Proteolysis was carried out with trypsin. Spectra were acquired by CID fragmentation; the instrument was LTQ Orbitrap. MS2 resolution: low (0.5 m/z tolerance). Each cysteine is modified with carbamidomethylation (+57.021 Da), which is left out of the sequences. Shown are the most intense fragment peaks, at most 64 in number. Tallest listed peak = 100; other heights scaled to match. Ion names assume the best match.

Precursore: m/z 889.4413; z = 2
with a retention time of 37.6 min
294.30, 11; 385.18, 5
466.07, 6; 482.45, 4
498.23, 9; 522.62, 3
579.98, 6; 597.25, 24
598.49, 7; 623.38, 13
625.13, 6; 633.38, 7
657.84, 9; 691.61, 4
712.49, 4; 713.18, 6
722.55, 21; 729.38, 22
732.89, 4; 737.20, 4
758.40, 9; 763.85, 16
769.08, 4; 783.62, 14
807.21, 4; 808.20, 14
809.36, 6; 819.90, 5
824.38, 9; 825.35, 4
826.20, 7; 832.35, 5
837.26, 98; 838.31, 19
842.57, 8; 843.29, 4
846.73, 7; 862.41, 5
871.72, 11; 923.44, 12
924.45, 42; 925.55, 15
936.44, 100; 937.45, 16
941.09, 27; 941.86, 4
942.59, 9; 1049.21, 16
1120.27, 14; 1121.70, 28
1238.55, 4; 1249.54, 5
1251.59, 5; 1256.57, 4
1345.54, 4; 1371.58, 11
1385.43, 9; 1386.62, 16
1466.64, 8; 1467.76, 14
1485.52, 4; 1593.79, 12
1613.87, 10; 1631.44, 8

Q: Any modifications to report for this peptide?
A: No.

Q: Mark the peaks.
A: 294.30 [y2+], 722.55 [y6+], 729.38 [b7+], 824.38 [b8-H2O+], 837.26 [y7+], 838.31 [y7+ isotope], 923.44 [b9-H2O+], 924.45 [b9-NH3+], 925.55 [b9-NH3+ isotope], 936.44 [y8+], 937.45 [y8+ isotope], 1120.27 [y10+], 1249.54 [y11+], 1345.54 [y12-H2O+], 1385.43 [b13+], 1466.64 [b14-H2O+]

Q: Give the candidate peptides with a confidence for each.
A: DLADNEALVDTNNVFK (99%)